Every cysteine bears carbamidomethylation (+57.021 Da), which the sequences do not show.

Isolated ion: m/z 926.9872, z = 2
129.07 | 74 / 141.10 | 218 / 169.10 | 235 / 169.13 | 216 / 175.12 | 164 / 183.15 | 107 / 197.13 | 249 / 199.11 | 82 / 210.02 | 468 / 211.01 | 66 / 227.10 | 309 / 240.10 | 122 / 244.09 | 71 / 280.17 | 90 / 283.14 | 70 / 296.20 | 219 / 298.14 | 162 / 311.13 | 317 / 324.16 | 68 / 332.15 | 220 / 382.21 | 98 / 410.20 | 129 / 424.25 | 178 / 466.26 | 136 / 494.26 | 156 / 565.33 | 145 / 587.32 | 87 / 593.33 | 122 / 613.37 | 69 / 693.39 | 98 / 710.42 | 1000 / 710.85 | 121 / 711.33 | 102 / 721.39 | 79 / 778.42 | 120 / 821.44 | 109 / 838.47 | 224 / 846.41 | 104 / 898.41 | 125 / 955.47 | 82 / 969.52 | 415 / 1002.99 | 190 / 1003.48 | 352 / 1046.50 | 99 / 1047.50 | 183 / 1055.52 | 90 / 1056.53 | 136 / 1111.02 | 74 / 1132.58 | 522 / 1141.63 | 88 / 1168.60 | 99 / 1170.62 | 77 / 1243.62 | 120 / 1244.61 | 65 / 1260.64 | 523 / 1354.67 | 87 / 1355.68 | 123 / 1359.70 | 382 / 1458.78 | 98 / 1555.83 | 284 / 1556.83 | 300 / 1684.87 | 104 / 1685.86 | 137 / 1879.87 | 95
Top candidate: APEPVVQYMQPPEVLR, confident, 99%
Molecular formula: C84H133N21O24S; Calculated mass: 1851.9553 Da; Mass error: +2.4 ppm; Explained intensity: 62%; Bonds covered: 11 of 15; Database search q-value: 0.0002; Neutral mass: 1851.960 Da; Residues whose order the peaks leave open: A1-P2, P12-L15
Peaks accounted for:
129.07 | 74 (?) / 141.10 | 218 (a2) / 169.10 | 235 (b2) / 169.13 | 216 (internal-PV-CO) / 175.12 | 164 (y1) / 183.15 | 107 (?) / 197.13 | 249 (internal-PV) / 199.11 | 82 (internal-PE-CO) / 210.02 | 468 (?) / 211.01 | 66 (?) / 227.10 | 309 (internal-PE) / 240.10 | 122 (?) / 244.09 | 71 (?) / 280.17 | 90 (?) / 283.14 | 70 (?) / 296.20 | 219 (internal-PVV) / 298.14 | 162 (b3) / 311.13 | 317 (?) / 324.16 | 68 (internal-PEP) / 332.15 | 220 (?) / 382.21 | 98 (?) / 410.20 | 129 (?) / 424.25 | 178 (internal-PVVQ) / 466.26 | 136 (a5) / 494.26 | 156 (b5) / 565.33 | 145 (a6) / 587.32 | 87 (internal-PVVQY) / 593.33 | 122 (b6) / 613.37 | 69 (y5) / 693.39 | 98 (y6-NH3) / 710.42 | 1000 (y6) / 710.85 | 121 (?) / 711.33 | 102 (?) / 721.39 | 79 (b7) / 778.42 | 120 (y13++) / 821.44 | 109 (y7-NH3) / 838.47 | 224 (y7) / 846.41 | 104 (?) / 898.41 | 125 (?) / 955.47 | 82 (?) / 969.52 | 415 (y8) / 1002.99 | 190 (?) / 1003.48 | 352 (?) / 1046.50 | 99 (?) / 1047.50 | 183 (?) / 1055.52 | 90 (?) / 1056.53 | 136 (?) / 1111.02 | 74 (?) / 1132.58 | 522 (y9) / 1141.63 | 88 (?) / 1168.60 | 99 (?) / 1170.62 | 77 (?) / 1243.62 | 120 (?) / 1244.61 | 65 (?) / 1260.64 | 523 (y10) / 1354.67 | 87 (?) / 1355.68 | 123 (?) / 1359.70 | 382 (y11) / 1458.78 | 98 (y12) / 1555.83 | 284 (y13) / 1556.83 | 300 (y13 M+1) / 1684.87 | 104 (y14) / 1685.86 | 137 (?) / 1879.87 | 95 (?)

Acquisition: The study covers Leishmania tarentolae and Trypanosoma cruzi cruzi. The digest was prepared with trypsin. Mass spectrometer used: Q Exactive.